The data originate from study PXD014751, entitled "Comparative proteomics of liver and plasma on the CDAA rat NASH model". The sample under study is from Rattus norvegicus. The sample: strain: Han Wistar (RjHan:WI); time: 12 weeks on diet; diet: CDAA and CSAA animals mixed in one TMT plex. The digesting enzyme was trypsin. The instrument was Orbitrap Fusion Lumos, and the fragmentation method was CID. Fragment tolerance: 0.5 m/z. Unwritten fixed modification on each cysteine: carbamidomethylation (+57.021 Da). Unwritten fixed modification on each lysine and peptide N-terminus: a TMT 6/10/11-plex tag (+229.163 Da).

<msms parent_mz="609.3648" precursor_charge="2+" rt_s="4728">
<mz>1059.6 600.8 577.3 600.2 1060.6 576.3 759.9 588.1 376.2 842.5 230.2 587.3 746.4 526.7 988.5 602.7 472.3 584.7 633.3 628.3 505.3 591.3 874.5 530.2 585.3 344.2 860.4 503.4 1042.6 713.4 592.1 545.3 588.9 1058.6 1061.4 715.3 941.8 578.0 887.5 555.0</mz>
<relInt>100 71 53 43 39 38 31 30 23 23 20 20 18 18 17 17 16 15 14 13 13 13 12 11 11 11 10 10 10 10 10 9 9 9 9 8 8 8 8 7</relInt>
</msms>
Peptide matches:
#1 GGQIQEK (firm)
Modified residues: only the fixed ones
Precursor error: -2.5 ppm
Backbone bonds with an ion: 5 of 6
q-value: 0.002
Precursor neutral mass: 1216.715 Da
Peptide ends: one end was not made by the enzyme
Labelled peaks: b2 344.2, y1 376.2, b3 472.3, y2 505.3, b4 585.3, prec-H2O(2+) 600.2, y3 633.3, b5 713.4, y4 746.4, b6 842.5, y5 874.5